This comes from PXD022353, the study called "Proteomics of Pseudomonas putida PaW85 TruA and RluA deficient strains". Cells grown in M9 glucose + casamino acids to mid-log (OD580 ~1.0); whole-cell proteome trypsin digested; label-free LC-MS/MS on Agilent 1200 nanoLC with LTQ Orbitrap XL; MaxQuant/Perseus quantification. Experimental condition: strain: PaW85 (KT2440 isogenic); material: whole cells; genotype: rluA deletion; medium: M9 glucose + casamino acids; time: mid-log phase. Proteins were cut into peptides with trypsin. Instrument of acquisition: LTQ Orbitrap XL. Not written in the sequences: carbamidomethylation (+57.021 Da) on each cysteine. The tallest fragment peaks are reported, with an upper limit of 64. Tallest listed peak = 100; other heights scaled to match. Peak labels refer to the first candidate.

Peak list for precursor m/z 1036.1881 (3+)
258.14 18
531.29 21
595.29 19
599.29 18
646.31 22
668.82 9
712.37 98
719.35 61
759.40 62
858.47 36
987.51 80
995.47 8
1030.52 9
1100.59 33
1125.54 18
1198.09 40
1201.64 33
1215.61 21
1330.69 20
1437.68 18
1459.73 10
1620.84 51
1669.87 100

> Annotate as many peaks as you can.
y(4) = 531.29 | y(5) = 646.31 | y(6) = 759.40 | y(7) = 858.47 | y(8) = 987.51 | y(9) = 1100.59 | y(10) = 1201.64 | y(11) = 1330.69 | y(12) = 1459.73 | y(14) = 1669.87 | y(20)^2 = 1198.09 | b(5) = 599.29 | b(6) = 712.37 | b(10)^2 = 595.29 | b(11)^2 = 668.82 | b(12) = 1437.68 | b(12)^2 = 719.35 | b(17)-17^2 = 995.47 | prec-17^3 = 1030.52

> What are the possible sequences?
LGYQHLPQDHFTPLEETLEVLDEQVR (almost certain, 99%)